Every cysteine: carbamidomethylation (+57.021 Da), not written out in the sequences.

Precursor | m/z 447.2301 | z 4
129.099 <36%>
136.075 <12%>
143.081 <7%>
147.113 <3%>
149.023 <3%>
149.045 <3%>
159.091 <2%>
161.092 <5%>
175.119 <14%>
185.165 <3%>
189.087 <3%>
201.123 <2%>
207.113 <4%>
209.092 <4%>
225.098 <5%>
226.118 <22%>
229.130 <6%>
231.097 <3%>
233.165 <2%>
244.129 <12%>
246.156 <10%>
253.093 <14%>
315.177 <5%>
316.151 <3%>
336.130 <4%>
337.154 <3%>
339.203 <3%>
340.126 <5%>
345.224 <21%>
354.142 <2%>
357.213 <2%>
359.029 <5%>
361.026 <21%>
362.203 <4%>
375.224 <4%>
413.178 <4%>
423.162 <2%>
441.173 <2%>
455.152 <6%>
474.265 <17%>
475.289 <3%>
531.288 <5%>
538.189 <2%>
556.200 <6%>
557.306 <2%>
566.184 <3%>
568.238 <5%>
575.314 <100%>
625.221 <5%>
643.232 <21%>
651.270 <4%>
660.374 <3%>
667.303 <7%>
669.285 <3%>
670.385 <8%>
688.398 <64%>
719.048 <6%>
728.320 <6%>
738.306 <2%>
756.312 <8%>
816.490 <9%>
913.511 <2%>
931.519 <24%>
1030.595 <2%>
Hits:
1. STDHSDLVDKLTEVAR | 0.99
Modifications: none | Calculated monoisotopic mass: 1784.8905 Da | Mass error: +0.5 ppm | Intensity explained: 67% | Bonds covered: 12 of 15 | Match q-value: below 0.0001 | Measured neutral mass: 1784.891 Da | Order taken from the database: S1-T2, D3-H4, S5-D6
Explained peaks: 161.092 (a2), 175.119 (y1), 189.087 (b2), 225.098 (internal-HS), 229.130 (y2-17), 231.097 (internal-TE), 244.129 (internal-DK), 246.156 (y2), 253.093 (internal-DH), 316.151 (internal-SDL), 336.130 (internal-TDH-18), 340.126 (internal-DHS), 345.224 (y3), 354.142 (internal-TDH), 357.213 (internal-DKL), 413.178 (a4), 423.162 (b4-18), 441.173 (b4), 455.152 (internal-DHSD), 474.265 (y4), 557.306 (y5-18), 575.314 (y5), 625.221 (b6-18), 643.232 (b6), 670.385 (y6-18), 688.398 (y6), 728.320 (a7), 738.306 (b7-18), 756.312 (b7), 816.490 (y7), 913.511 (y8-18), 931.519 (y8), 1030.595 (y9)

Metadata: Species: Schistosoma mansoni. Conditions of this sample: material: esophageal fragment; time: adult, 45 days after mouse infection. Protein digestion was performed with trypsin.